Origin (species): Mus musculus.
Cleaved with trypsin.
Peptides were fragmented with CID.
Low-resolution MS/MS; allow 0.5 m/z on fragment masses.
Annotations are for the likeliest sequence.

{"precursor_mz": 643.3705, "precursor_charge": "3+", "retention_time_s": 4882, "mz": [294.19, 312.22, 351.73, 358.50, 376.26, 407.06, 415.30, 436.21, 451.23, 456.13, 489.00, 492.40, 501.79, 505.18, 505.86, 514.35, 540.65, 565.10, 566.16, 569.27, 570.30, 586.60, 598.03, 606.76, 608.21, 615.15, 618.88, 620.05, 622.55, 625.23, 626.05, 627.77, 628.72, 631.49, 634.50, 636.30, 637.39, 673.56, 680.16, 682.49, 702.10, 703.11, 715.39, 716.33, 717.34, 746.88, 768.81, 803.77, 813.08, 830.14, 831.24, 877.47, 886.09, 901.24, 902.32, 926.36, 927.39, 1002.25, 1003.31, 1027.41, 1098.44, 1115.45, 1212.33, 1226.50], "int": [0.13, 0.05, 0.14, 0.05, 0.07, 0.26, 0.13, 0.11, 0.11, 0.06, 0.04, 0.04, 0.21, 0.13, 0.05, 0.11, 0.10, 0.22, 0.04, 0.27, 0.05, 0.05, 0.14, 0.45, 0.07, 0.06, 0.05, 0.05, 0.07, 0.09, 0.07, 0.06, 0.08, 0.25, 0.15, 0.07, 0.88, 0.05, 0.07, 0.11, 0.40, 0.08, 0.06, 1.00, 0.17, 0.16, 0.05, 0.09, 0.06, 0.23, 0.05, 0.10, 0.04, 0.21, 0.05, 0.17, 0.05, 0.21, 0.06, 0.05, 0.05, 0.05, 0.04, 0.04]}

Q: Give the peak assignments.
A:
| m/z | ion |
|---|---|
| 351.73 | y5²⁺ |
| 436.21 | y3 |
| 451.23 | y7²⁺ |
| 456.13 | b2 |
| 501.79 | y8²⁺ |
| 505.18 | b7-H2O²⁺ |
| 514.35 | b7²⁺ |
| 540.65 | b8-H2O²⁺ |
| 565.10 | y4 |
| 566.16 | y4 M+1 |
| 569.27 | b3 |
| 570.30 | b3 M+1 |
| 606.76 | y10²⁺ |
| 637.39 | prec-H2O³⁺ |
| 680.16 | y11²⁺ |
| 682.49 | b10²⁺ |
| 702.10 | y5 |
| 703.11 | y5 M+1 |
| 716.33 | b4 |
| 717.34 | b4 M+1 |
| 746.88 | b11²⁺ |
| 803.77 | b12²⁺ |
| 830.14 | y6 |
| 831.24 | y6 M+1 |
| 877.47 | b13²⁺ |
| 901.24 | y7 |
| 902.32 | y7 M+1 |
| 926.36 | b6 |
| 927.39 | b6 M+1 |
| 1002.25 | y8 |
| 1003.31 | y8 M+1 |
| 1027.41 | b7 |
| 1115.45 | y9 |
| 1212.33 | y10 |
| 1226.50 | b9 |

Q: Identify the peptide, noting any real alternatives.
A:
- (tmt)-LLLFPLTAQHENFR (confidence 99%)